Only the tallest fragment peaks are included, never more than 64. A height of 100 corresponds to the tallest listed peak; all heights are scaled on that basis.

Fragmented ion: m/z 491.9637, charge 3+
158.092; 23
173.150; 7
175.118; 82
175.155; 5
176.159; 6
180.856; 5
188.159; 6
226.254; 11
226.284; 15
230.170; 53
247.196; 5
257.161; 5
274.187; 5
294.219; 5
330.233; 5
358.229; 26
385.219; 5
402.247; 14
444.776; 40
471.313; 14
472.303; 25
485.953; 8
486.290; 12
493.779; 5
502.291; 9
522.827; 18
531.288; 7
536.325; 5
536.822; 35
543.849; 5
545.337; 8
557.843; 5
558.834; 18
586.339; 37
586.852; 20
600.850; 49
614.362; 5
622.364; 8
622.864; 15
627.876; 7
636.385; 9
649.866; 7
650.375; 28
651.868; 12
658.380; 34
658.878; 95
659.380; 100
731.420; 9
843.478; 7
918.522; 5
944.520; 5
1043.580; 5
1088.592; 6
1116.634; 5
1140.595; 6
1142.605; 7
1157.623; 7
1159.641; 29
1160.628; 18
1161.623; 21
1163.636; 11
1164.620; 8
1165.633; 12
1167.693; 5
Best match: [TMT6plex]-QLDK[TMT6plex]EQVR (prob. 0.99)
PTMs: a TMT 6/10/11-plex tag on the N-terminus and a TMT 6/10/11-plex tag on K4
Molecular formula: C58[13C]8H114N16[15N]2O19
Precursor error: -1.6 ppm
Intensity explained: 43%
Bond coverage: 7 of 7
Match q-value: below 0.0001
Protein's organism: Homo sapiens
Observed mass: 1472.869 Da
Peak annotations:
158.092; 23 = y1-NH3
173.150; 7 = none
175.118; 82 = y1
175.155; 5 = none
176.159; 6 = none
180.856; 5 = none
188.159; 6 = none
226.254; 11 = none
226.284; 15 = none
230.170; 53 = intact tag
247.196; 5 = none
257.161; 5 = y2-NH3
274.187; 5 = y2
294.219; 5 = none
330.233; 5 = a1
358.229; 26 = b1
385.219; 5 = y3-NH3
402.247; 14 = y3
444.776; 40 = y5^2+
471.313; 14 = b2
472.303; 25 = b4^2+
485.953; 8 = none
486.290; 12 = prec-NH3^3+
493.779; 5 = y6-NH3^2+
502.291; 9 = y6^2+
522.827; 18 = none
531.288; 7 = y4
536.325; 5 = none
536.822; 35 = b5^2+
543.849; 5 = none
545.337; 8 = none
557.843; 5 = none
558.834; 18 = y7^2+
586.339; 37 = b3
586.852; 20 = none
600.850; 49 = b6^2+
614.362; 5 = none
622.364; 8 = none
622.864; 15 = none
627.876; 7 = none
636.385; 9 = none
649.866; 7 = none
650.375; 28 = none
651.868; 12 = none
658.380; 34 = none
658.878; 95 = none
659.380; 100 = none
731.420; 9 = none
843.478; 7 = none
918.522; 5 = none
944.520; 5 = none
1043.580; 5 = none
1088.592; 6 = none
1116.634; 5 = none
1140.595; 6 = none
1142.605; 7 = none
1157.623; 7 = none
1159.641; 29 = none
1160.628; 18 = none
1161.623; 21 = none
1163.636; 11 = none
1164.620; 8 = none
1165.633; 12 = none
1167.693; 5 = none

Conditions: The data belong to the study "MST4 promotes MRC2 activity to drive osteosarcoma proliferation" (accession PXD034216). Sample origin: Homo sapiens. Experimental condition: strain: SaOS-2; material: osteosarcoma cells; tmt mix: MST4 overexpression and empty vector control, three replicates each. Proteins were digested with trypsin. Spectra were recorded on Orbitrap Fusion using HCD fragmentation.